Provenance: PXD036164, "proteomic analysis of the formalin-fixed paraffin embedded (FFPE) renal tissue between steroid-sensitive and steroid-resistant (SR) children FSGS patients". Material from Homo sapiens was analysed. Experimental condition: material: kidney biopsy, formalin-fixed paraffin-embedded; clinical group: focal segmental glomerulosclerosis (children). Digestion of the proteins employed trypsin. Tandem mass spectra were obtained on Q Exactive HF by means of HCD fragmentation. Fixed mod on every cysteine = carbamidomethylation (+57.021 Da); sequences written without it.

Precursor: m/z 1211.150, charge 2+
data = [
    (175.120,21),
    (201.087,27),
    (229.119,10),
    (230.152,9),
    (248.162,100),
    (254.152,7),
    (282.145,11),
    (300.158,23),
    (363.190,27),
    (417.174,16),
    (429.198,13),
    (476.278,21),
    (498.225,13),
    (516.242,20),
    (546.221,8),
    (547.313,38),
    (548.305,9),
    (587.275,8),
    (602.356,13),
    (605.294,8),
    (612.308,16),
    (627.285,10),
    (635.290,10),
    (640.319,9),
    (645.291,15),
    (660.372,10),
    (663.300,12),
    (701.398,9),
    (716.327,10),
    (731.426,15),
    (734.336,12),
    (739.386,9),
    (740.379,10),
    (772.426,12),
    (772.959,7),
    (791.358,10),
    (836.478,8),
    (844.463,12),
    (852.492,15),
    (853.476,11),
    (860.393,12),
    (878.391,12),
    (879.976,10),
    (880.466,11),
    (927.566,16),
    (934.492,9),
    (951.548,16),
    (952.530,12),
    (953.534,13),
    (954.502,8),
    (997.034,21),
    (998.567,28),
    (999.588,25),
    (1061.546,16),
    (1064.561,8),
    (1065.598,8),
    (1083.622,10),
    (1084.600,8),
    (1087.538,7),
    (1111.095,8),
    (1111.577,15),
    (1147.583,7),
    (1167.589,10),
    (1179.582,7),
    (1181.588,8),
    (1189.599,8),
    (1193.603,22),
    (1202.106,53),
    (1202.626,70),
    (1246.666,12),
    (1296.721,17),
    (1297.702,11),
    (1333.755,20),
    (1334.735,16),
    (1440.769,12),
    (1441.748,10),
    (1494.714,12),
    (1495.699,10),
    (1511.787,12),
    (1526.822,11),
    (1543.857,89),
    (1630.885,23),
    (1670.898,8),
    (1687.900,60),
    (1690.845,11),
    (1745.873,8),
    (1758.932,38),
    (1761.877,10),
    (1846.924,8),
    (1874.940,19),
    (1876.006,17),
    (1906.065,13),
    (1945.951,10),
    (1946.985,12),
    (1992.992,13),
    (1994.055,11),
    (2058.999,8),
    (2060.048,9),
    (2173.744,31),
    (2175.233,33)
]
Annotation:
m/z 201.087: b2
m/z 229.119: VE internal
m/z 230.152: y2-H2O
m/z 248.162: y2
m/z 282.145: b3-H2O
m/z 300.158: b3
m/z 363.190: y3
m/z 429.198: b4
m/z 476.278: y4
m/z 498.225: b5-H2O
m/z 547.313: y5
m/z 645.291: b6-H2O
m/z 663.300: b6
m/z 716.327: b7-H2O
m/z 731.426: y7
m/z 734.336: b7
m/z 791.358: b8
m/z 844.463: y16++
m/z 860.393: b9-H2O
m/z 878.391: b9
m/z 879.976: y17++
m/z 927.566: y9
m/z 953.534: y18++
m/z 997.034: y19++
m/z 1061.546: y20++
m/z 1087.538: b21++
m/z 1111.095: y21++
m/z 1202.626: precursor-NH3++
m/z 1333.755: y12
m/z 1494.714: b14
m/z 1543.857: y14
m/z 1630.885: y15
m/z 1670.898: y16-NH3
m/z 1690.845: b16
m/z 1761.877: b17
m/z 1874.940: b18
m/z 1906.065: y18
Proposed peptides:
1. EAVESFAGSPLSYRPVAIALDTK	99%
PTMs: none
Chemical formula: C109H173N27O35
Calculated mass: 2420.2587 Da
Cleavages seen: 16 of 22
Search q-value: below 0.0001
Protein match: Pyruvate kinase PKLR (PKLR, P30613)
Protein's organism: Homo sapiens